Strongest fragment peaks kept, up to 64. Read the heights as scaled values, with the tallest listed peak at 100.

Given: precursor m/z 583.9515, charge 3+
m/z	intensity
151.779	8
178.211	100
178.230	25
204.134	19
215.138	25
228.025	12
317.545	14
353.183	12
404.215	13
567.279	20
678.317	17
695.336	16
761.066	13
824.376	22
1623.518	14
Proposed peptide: ELQK(gg)ANQEQYAEGK
Match probability: 0.90
Modified residues: a diglycine remnant of ubiquitin on K4 | Elemental formula: C73H116N22O28 | Calculated mass: 1748.8329 Da | Error: -0.2 ppm | Intensity explained: 44% | Source protein: Mortality factor 4-like protein 1 (MORF4L1, Q9UBU8) | Order taken from the database: E1-Q7, A11-E12, G13-K14
Peaks accounted for:
151.779	8	?
178.211	100	?
178.230	25	?
204.134	19	y2
215.138	25	a2
228.025	12	?
317.545	14	?
353.183	12	b3-H2O
404.215	13	y4
567.279	20	y5
678.317	17	y6-NH3
695.336	16	y6
761.066	13	?
824.376	22	y7
1623.518	14	?

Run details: The sample under study is from Homo sapiens. The sample: strain: HEK293T; material: cells; genotype: mysterin RING finger mutant (H4014N) overexpression; extract: K-ε-GG ubiquitin remnant peptide enrichment. Protein cleavage by trypsin. The measurements used Orbitrap Fusion Lumos as the mass spectrometer and HCD for fragmentation.